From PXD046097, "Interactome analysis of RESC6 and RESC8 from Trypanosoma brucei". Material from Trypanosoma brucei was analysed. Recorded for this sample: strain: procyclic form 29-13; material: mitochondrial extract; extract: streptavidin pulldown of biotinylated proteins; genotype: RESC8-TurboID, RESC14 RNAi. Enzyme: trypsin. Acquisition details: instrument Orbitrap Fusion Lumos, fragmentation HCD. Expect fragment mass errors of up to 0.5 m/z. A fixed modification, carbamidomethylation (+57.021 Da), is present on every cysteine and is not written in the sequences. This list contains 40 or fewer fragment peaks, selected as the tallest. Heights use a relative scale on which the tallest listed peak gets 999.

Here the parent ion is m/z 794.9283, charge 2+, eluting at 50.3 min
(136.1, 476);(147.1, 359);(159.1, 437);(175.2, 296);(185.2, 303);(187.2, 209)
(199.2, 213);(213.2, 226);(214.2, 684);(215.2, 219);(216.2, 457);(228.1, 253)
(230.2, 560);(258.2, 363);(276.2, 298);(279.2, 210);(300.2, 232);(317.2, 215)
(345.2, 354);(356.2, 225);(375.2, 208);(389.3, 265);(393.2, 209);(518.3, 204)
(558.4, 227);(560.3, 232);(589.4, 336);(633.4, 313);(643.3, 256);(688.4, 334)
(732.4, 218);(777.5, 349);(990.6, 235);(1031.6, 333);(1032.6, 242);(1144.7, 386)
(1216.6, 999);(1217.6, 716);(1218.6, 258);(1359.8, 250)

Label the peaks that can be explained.
147.1 y1, 213.2 b2-NH3, 230.2 b2, 258.2 y2-H2O, 276.2 y2, 300.2 b3-NH3, 317.2 b3, 389.3 y3, 518.3 y4, 558.4 b5, 589.4 y5, 688.4 y6, 1031.6 y9, 1032.6 y9 M+1, 1144.7 y10, 1359.8 y12

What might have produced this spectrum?
TQSKLDEVVAEIEK
Confidence: 99%